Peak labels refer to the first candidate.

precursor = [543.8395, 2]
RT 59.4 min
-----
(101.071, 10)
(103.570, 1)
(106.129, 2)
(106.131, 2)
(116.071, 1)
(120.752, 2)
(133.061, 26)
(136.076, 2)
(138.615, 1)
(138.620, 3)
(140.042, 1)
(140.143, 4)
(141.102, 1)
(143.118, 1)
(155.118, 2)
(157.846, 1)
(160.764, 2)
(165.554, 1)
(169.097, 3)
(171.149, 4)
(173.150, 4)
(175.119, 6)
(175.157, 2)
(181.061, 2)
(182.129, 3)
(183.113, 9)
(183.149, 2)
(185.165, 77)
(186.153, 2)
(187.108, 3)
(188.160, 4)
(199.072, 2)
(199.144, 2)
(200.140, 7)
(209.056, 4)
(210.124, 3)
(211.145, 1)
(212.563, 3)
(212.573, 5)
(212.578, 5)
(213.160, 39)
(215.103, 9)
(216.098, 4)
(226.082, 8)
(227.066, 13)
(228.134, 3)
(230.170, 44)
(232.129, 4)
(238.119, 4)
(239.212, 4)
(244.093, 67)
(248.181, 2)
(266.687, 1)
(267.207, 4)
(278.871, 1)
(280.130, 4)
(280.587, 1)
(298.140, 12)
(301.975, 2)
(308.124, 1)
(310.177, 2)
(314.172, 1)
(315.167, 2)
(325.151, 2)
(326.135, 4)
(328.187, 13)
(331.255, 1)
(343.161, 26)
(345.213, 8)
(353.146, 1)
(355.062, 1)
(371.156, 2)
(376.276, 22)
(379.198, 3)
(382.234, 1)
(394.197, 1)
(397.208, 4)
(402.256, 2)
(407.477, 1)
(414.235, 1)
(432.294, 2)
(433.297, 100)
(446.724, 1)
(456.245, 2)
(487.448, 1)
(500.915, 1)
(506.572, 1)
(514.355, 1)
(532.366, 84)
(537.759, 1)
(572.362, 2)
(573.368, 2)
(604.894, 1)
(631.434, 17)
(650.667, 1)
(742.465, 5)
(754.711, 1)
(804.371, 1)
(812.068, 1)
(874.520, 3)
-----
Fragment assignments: 433.297 -> y2+, 532.366 -> y3+, 185.165 -> a2+, 244.093 -> DQ internal, 230.170 -> intact tag, 213.160 -> b2+, 343.161 -> VDQ internal, 376.276 -> y1+, 631.434 -> y4+, 328.187 -> b3+, 101.071 -> Imm-Q, 215.103 -> VD internal, 200.140 -> QV-CO internal, 742.465 -> y5-NH3+, 171.149 -> VV-CO internal, 216.098 -> DQ-CO internal, 187.108 -> VD-CO internal, 874.520 -> y6+, 228.134 -> QV internal, 456.245 -> b4+, 199.144 -> VV internal, 310.177 -> b3-H2O+, 514.355 -> y3-H2O+
Interpretation: IVDQVVGK[TMT6plex]
Probability: 99%
Other possibilities: none in contention
Modifications: a TMT 6/10/11-plex tag on K8
Precursor error: -0.3 ppm
Backbone bonds with an ion: 6 of 7
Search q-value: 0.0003
Protein match: 39 kDa FK506-binding nuclear protein (Fkbp39, P54397)
Residues the ladder does not order: I1-V2

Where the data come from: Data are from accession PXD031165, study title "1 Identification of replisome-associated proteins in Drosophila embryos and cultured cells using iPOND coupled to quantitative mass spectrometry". Derived from Drosophila melanogaster. Sample conditions: material: whole embryos; time: 3-5 h after egg laying (post-MZT); extract: iPOND streptavidin pull-down of EdU-labelled nascent chromatin; multiplexed conditions: EdU pulse and thymidine chase replicates. Digested with trypsin. Spectra were acquired by HCD fragmentation.